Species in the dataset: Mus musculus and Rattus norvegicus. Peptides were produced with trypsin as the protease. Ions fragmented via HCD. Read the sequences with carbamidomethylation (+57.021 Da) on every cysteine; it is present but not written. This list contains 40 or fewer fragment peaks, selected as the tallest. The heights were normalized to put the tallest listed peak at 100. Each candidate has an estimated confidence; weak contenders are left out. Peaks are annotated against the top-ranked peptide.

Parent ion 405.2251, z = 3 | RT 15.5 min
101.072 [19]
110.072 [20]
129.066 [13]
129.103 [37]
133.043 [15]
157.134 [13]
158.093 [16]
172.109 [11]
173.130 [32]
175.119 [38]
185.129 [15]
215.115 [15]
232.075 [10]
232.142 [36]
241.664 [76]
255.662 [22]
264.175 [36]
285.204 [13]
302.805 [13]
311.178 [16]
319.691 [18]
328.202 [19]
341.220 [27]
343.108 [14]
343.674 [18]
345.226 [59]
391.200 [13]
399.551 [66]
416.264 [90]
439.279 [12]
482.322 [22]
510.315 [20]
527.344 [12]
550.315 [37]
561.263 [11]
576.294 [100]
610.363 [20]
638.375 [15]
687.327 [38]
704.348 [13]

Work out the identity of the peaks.
175.119: y1, 232.142: y2, 345.226: y3, 416.264: y4, 576.294: y5, 704.348: y6, 285.204: b2, 439.279: b4, 510.315: b5, 255.662: b5^2+, 638.375: b6, 319.691: b6^2+, 158.093: y1-NH3, 215.115: y2-NH3, 328.202: y3-NH3, 687.327: y6-NH3, 311.178: b6-NH3^2+, 482.322: a5, 399.551: precursor-NH3^3+, 129.066: internal-GA, 157.134: internal-AL-CO, 185.129: internal-AL, 232.075: internal-CA, 101.072: imm. Q, 133.043: imm. C(cam)

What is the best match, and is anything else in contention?
1. RKPGAQCALGR: very high

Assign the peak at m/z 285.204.
At m/z 285.204: b2, corresponding to the first 2 residues (RK), charge 1+.

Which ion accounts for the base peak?
m/z 576.294 = y5; the last 5 residues (CALGR), charge 1+.

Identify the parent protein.
VPS10 domain-containing receptor SorCS3 (Sorcs3, Q8VI51, Mus musculus), residues 721 to 731 (other genes whose proteins hold it: 2).